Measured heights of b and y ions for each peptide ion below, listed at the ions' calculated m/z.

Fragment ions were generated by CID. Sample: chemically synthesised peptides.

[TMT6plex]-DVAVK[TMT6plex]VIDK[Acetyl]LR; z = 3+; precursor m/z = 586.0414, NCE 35
```
175.12 -> I=5 "y(1)"
288.20 -> I=1 "y(2)"
343.71 -> I=1 "y(5)^2+"
345.20 -> I=17 "b(1)"
444.27 -> I=7 "b(2)"
458.31 -> I=72 "y(3)"
486.32 -> I=20 "b(5)^2+"
515.30 -> I=10 "b(3)"
535.85 -> I=26 "b(6)^2+"
571.88 -> I=8 "y(7)^2+"
573.34 -> I=7 "y(4)"
592.39 -> I=14 "b(7)^2+"
614.37 -> I=8 "b(4)"
621.41 -> I=7 "y(8)^2+"
649.91 -> I=100 "b(8)^2+"
656.93 -> I=16 "y(9)^2+"
686.42 -> I=8 "y(5)"
706.46 -> I=42 "y(10)^2+"
734.96 -> I=56 "b(9)^2+"
785.49 -> I=8 "y(6)"
791.50 -> I=26 "b(10)^2+"
1070.70 -> I=1 "b(6)"
1142.75 -> I=4 "y(7)"
```

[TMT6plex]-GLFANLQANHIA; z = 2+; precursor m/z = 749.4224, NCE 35
```
340.20 -> I=2 "y(3)"
400.28 -> I=2 "b(2)"
454.24 -> I=1 "y(4)"
525.28 -> I=1 "y(5)"
547.34 -> I=4 "b(3)"
606.33 -> I=3 "y(11)^2+"
618.38 -> I=3 "b(4)"
648.36 -> I=100 "b(10)^2+"
653.34 -> I=1 "y(6)"
704.90 -> I=35 "b(11)^2+"
732.42 -> I=8 "b(5)"
845.51 -> I=7 "b(6)"
973.57 -> I=10 "b(7)"
1044.60 -> I=9 "b(8)"
1158.65 -> I=18 "b(9)"
1211.65 -> I=4 "y(11)"
```

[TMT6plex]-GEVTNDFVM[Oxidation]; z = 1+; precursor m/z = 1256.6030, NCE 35
```
416.23 -> I=6 "b(2)"
515.30 -> I=7 "b(3)"
616.35 -> I=6 "b(4)"
730.39 -> I=9 "b(5)"
845.42 -> I=82 "b(6)"
992.49 -> I=52 "b(7)"
1091.56 -> I=100 "b(8)"
```

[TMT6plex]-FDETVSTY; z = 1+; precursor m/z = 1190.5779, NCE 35
```
377.24 -> I=4 "b(1)"
492.27 -> I=45 "b(2)"
621.31 -> I=33 "b(3)"
699.32 -> I=5 "y(6)"
722.36 -> I=62 "b(4)"
821.42 -> I=100 "b(5)"
908.46 -> I=54 "b(6)"
1009.50 -> I=37 "b(7)"
```

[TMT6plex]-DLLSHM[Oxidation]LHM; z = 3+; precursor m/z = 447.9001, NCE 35
```
150.06 -> I=17 "y(1)"
287.12 -> I=6 "y(2)"
342.65 -> I=22 "y(5)^2+"
345.20 -> I=67 "b(1)"
386.17 -> I=28 "y(6)^2+"
398.23 -> I=67 "b(5)^2+"
400.20 -> I=17 "y(3)"
458.28 -> I=33 "b(2)"
471.75 -> I=22 "b(6)^2+"
499.25 -> I=28 "y(8)^2+"
528.29 -> I=33 "b(7)^2+"
547.24 -> I=33 "y(4)"
571.37 -> I=28 "b(3)"
596.82 -> I=100 "b(8)^2+"
658.40 -> I=22 "b(4)"
684.30 -> I=11 "y(5)"
771.33 -> I=11 "y(6)"
```

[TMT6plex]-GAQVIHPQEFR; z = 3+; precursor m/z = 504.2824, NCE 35
```
175.12 -> I=2 "y(1)"
226.12 -> I=2 "y(3)^2+"
287.19 -> I=1 "b(1)"
322.19 -> I=43 "y(2)"
338.67 -> I=19 "y(5)^2+"
358.23 -> I=1 "b(2)"
407.20 -> I=17 "y(6)^2+"
418.25 -> I=24 "b(6)^2+"
451.23 -> I=4 "y(3)"
463.75 -> I=2 "y(7)^2+"
466.78 -> I=2 "b(7)^2+"
486.29 -> I=22 "b(3)"
530.81 -> I=7 "b(8)^2+"
579.29 -> I=7 "y(4)"
585.36 -> I=40 "b(4)"
595.33 -> I=83 "b(9)^2+"
668.86 -> I=7 "b(10)^2+"
676.34 -> I=100 "y(5)"
698.44 -> I=65 "b(5)"
813.40 -> I=18 "y(6)"
835.50 -> I=14 "b(6)"
926.48 -> I=2 "y(7)"
```

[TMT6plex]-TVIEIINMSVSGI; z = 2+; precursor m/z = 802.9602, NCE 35
```
276.16 -> I=16 "y(3)"
331.22 -> I=8 "b(1)"
375.22 -> I=8 "y(4)"
430.29 -> I=8 "b(2)"
462.26 -> I=32 "y(5)"
543.37 -> I=24 "b(3)"
593.30 -> I=8 "y(6)"
672.41 -> I=32 "b(4)"
707.34 -> I=36 "y(7)"
785.50 -> I=100 "b(5)"
820.42 -> I=12 "y(8)"
898.58 -> I=76 "b(6)"
933.51 -> I=4 "y(9)"
1012.62 -> I=28 "b(7)"
1062.55 -> I=12 "y(10)"
1143.66 -> I=76 "b(8)"
1175.63 -> I=16 "y(11)"
1230.70 -> I=28 "b(9)"
1329.76 -> I=32 "b(10)"
```

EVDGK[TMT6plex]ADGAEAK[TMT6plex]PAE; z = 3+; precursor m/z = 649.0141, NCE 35
```
316.15 -> I=22 "y(3)"
415.23 -> I=3 "b(6)^2+"
501.28 -> I=3 "y(8)^2+"
536.78 -> I=5 "b(9)^2+"
594.31 -> I=1 "y(10)^2+"
601.30 -> I=12 "b(10)^2+"
636.82 -> I=5 "b(11)^2+"
673.41 -> I=8 "y(4)"
744.45 -> I=8 "y(5)"
801.45 -> I=5 "y(12)^2+"
815.45 -> I=100 "b(12)^2+"
858.96 -> I=4 "y(13)^2+"
873.49 -> I=6 "y(6)"
944.53 -> I=2 "y(7)"
1001.55 -> I=6 "y(8)"
```

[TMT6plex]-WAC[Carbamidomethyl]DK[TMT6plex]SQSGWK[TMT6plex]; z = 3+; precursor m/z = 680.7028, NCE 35
```
376.28 -> I=13 "y(1)"
416.25 -> I=11 "b(1)"
487.29 -> I=6 "b(2)"
560.30 -> I=11 "b(5)^2+"
562.36 -> I=7 "y(2)"
603.82 -> I=11 "b(6)^2+"
619.38 -> I=15 "y(3)"
639.88 -> I=100 "y(7)^2+"
647.32 -> I=5 "b(3)"
667.85 -> I=18 "b(7)^2+"
697.40 -> I=10 "y(8)^2+"
706.41 -> I=17 "y(4)"
711.37 -> I=8 "b(8)^2+"
739.88 -> I=10 "b(9)^2+"
762.34 -> I=63 "b(4)"
777.41 -> I=19 "y(9)^2+"
812.93 -> I=47 "y(10)^2+"
832.92 -> I=9 "b(10)^2+"
834.47 -> I=7 "y(5)"
921.50 -> I=7 "y(6)"
1206.63 -> I=1 "b(6)"
1278.76 -> I=1 "y(7)"
```

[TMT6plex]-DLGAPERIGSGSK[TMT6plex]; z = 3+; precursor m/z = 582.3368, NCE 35
```
188.64 -> I=1 "y(1)^2+"
345.20 -> I=54 "b(1)"
376.28 -> I=13 "y(1)"
463.31 -> I=13 "y(2)"
467.29 -> I=99 "y(7)^2+"
484.77 -> I=64 "b(7)^2+"
515.30 -> I=27 "b(3)"
520.33 -> I=27 "y(3)"
531.81 -> I=1 "y(8)^2+"
541.31 -> I=6 "b(8)^2+"
569.82 -> I=2 "b(9)^2+"
586.34 -> I=61 "b(4)"
607.36 -> I=21 "y(4)"
613.34 -> I=6 "b(10)^2+"
615.85 -> I=15 "y(10)^2+"
641.85 -> I=5 "b(11)^2+"
644.36 -> I=65 "y(11)^2+"
664.38 -> I=56 "y(5)"
683.39 -> I=4 "b(5)"
685.37 -> I=5 "b(12)^2+"
700.91 -> I=100 "y(12)^2+"
777.47 -> I=42 "y(6)"
812.44 -> I=32 "b(6)"
933.57 -> I=1 "y(7)"
1159.66 -> I=1 "y(9)"
```

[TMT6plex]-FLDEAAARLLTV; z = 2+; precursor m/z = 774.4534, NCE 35
```
377.24 -> I=18 "b(1)"
490.32 -> I=11 "b(2)"
552.31 -> I=26 "b(8)^2+"
586.34 -> I=3 "y(11)^2+"
601.40 -> I=5 "y(5)"
605.35 -> I=100 "b(3)"
608.85 -> I=10 "b(9)^2+"
665.39 -> I=40 "b(10)^2+"
672.44 -> I=7 "y(6)"
715.91 -> I=23 "b(11)^2+"
734.39 -> I=23 "b(4)"
743.48 -> I=9 "y(7)"
805.43 -> I=13 "b(5)"
814.51 -> I=27 "y(8)"
876.47 -> I=15 "b(6)"
943.56 -> I=90 "y(9)"
947.50 -> I=8 "b(7)"
1058.58 -> I=18 "y(10)"
1103.60 -> I=1 "b(8)"
1171.67 -> I=22 "y(11)"
1329.77 -> I=3 "b(10)"
```

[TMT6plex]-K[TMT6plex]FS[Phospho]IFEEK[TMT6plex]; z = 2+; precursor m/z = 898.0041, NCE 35
```
376.28 -> I=100 "y(1)"
391.22 -> I=2 "y(4)^2+"
447.76 -> I=16 "y(5)^2+"
505.32 -> I=62 "y(2)"
531.26 -> I=2 "y(6)^2+"
581.33 -> I=3 "b(5)^2+"
587.43 -> I=54 "b(1)"
604.79 -> I=12 "y(7)^2+"
634.36 -> I=33 "y(3)"
645.85 -> I=2 "b(6)^2+"
710.37 -> I=26 "b(7)^2+"
734.50 -> I=48 "b(2)"
781.43 -> I=84 "y(4)"
1014.58 -> I=6 "b(4)"
1061.51 -> I=19 "y(6)"
1161.65 -> I=21 "b(5)"
1208.58 -> I=14 "y(7)"
1290.69 -> I=27 "b(6)"
1419.73 -> I=30 "b(7)"
```

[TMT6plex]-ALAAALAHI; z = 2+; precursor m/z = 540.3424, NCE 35
```
269.16 -> I=25 "y(2)"
301.21 -> I=1 "b(1)"
340.20 -> I=6 "y(3)"
414.29 -> I=2 "b(2)"
453.28 -> I=4 "y(4)"
474.80 -> I=89 "b(8)^2+"
485.33 -> I=3 "b(3)"
524.32 -> I=1 "y(5)"
556.37 -> I=6 "b(4)"
627.40 -> I=25 "b(5)"
666.39 -> I=1 "y(7)"
740.49 -> I=31 "b(6)"
811.52 -> I=100 "b(7)"
```